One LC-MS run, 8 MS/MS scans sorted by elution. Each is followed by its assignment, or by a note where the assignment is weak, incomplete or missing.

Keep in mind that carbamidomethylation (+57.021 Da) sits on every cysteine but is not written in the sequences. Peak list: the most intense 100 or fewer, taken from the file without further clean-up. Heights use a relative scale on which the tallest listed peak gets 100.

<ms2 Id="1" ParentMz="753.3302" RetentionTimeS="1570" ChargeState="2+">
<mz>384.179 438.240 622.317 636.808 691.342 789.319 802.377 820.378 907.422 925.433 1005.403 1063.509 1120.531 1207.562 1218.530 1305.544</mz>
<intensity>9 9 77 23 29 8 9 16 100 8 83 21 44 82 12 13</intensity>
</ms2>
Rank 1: VTSGGVSES(+79.97)PSGFSK, probability 98%
PTMs: phosphorylation on S9 | Elemental formula: C60H97N16O27P | Theoretical neutral mass: 1504.6447 Da | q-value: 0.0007
Matched peaks: y4 438.240, y6 622.317, y7 789.319, y9 1005.403, y12 1218.530, y13 1305.544, y7-H3PO4 691.342, y8-H3PO4 820.378, y9-H3PO4 907.422, y11-H3PO4 1063.509, y12-H3PO4 1120.531, y13-H3PO4 1207.562

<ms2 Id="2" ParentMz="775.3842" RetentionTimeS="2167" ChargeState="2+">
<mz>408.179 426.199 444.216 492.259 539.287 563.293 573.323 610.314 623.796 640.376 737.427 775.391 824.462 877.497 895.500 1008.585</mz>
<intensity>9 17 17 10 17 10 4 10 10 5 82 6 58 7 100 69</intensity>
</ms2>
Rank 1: SS(+79.97)SSLLASPGHISVK, probability 30%; SSS(+79.97)SLLASPGHISVK, probability 30%; S(+79.97)SSSLLASPGHISVK, probability 15%; SSSS(+79.97)LLASPGHISVK, probability 15%
These differ only in where the modification sits.
Matched peaks (top candidate): y6 640.376, y7 737.427, y8 824.462, y9 895.500, y10 1008.585, y9-H2O 877.497, int PGHIS 492.259

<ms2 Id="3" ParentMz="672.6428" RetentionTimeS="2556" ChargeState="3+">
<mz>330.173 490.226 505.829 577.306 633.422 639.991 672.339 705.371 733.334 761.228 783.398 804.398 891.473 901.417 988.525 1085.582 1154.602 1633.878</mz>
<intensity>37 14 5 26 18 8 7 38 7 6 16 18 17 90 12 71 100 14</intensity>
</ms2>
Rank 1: MSMTGAGKS(+79.97)PPSVQSLAMR, probability 65%; MS(+79.97)MTGAGKSPPSVQSLAMR, probability 10%; MSMT(+79.97)GAGKSPPSVQSLAMR, probability 10%
These differ only in where the modification sits.
Matched peaks (top candidate): y6 705.371, y8 891.473, y9 988.525, y10 1085.582, y11-H3PO4 1154.602

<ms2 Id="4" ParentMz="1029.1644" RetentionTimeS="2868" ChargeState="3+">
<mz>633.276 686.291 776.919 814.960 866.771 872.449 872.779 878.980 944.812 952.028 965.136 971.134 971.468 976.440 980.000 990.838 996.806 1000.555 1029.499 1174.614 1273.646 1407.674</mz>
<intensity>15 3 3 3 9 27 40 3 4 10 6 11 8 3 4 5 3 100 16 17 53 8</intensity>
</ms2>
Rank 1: SSPTS(+79.97)PTSCTPPPRPPVLEEWTSAAKPK, probability 35%; SS(+79.97)PTSPTSCTPPPRPPVLEEWTSAAKPK, probability 15%
These differ only in where the modification sits.
Matched peaks (top candidate): y14 2+ 776.919, y17 2+ 952.028, y18 2+ 1000.555, y21 2+ 1174.614, y23 2+ 1273.646, y25 2+ 1407.674, y26 3+ 971.134, y26 3+ M+1 971.468

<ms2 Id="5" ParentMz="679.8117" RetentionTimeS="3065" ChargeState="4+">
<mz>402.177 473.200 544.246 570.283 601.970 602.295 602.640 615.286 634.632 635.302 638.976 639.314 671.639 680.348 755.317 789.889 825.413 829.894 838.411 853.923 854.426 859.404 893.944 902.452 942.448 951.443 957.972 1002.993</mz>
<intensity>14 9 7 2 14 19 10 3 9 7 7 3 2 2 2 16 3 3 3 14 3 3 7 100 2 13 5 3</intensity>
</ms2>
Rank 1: (+42.01)-MDLAAAAEPGAGS(+79.97)QHLEVRDEVAEK, probability 90%
PTMs: acetylation on the N-terminus and phosphorylation on S13 | Elemental formula: C110H179N32O44PS | Theoretical neutral mass: 2715.2211 Da | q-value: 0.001
Matched peaks: y17 2+ 951.443, y17 3+ 634.632, b3 402.177, b4 473.200, b5 544.246, b6 615.286, y14-H3PO4 2+ 789.889, y14-H2O 2+ 829.894, y15-H3PO4 2+ 825.413, y16-H3PO4 2+ 853.923, y17-H3PO4 2+ 902.452, y17-H2O 2+ 942.448, y16-H3PO4 2+ M+1 854.426

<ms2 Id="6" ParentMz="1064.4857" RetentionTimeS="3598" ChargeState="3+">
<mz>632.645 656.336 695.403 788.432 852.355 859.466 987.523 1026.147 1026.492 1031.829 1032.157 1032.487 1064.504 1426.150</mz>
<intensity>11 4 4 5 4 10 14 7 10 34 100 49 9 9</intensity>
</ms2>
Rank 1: RIEEFLAQFQSLDETKEEEDAS(+79.97)GSQPK, probability 20%; RIEEFLAQFQSLDETKEEEDASGS(+79.97)QPK, probability 20%; RIEEFLAQFQS(+79.97)LDETKEEEDASGSQPK, probability 10%; RIEEFLAQFQSLDET(+79.97)KEEEDASGSQPK, probability 5%
These differ only in where the modification sits.
Matched peaks (top candidate): b6 788.432, b7 859.466, b8 987.523, y7-H3PO4 656.336, p-H3PO4 3+ 1031.829, p-H3PO4 3+ M+1 1032.157, p-H3PO4 3+ M+2 1032.487

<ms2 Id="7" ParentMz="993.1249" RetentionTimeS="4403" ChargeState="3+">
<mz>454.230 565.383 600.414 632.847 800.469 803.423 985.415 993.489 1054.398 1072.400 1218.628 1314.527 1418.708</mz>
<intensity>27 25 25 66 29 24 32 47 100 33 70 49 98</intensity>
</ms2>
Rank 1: RDS(+79.97)ICSSVSLESSAAETQEEMLQVLK, probability 30%; RDSICSS(+79.97)VSLESSAAETQEEMLQVLK, probability 10%; RDSICS(+79.97)SVSLESSAAETQEEMLQVLK, probability 10%
These differ only in where the modification sits.
Matched peaks (top candidate): y10 1218.628, y12 1418.708, b9 1072.400, b11 1314.527, b9-H2O 1054.398

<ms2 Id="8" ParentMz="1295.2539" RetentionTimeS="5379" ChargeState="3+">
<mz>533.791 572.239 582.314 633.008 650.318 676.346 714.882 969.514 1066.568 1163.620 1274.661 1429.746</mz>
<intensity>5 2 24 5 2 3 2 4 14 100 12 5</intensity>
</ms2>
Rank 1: SVNEDDNPPS(+79.97)PIGGDMMDSLISQLQPPPQQQPFPK, probability 30%; SVNEDDNPPSPIGGDMMDSLIS(+79.97)QLQPPPQQQPFPK, probability 15%; SVNEDDNPPSPIGGDMMDS(+79.97)LISQLQPPPQQQPFPK, probability 10%
These differ only in where the modification sits.
Matched peaks (top candidate): y8 969.514, y9 1066.568, y9 2+ 533.791, y10 1163.620, y10 2+ 582.314, y11-NH3 1274.661, int PPPQQQ 676.346

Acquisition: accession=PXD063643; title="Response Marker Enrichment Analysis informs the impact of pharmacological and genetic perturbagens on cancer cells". Biological source: Homo sapiens. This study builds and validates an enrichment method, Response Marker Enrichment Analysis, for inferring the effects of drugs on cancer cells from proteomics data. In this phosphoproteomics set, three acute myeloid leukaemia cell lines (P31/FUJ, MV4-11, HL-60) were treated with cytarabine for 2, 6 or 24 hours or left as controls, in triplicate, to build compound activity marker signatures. Conditions of this sample: strain: HL-60; material: acute myeloid leukaemia cell line cells; health: acute myeloid leukaemia; treatment: cytarabine; dose: 2 µM; time: 2 h; extract: phosphopeptide enrichment (TiO2). Peptides were generated by digestion with trypsin. Data were collected on Q Exactive.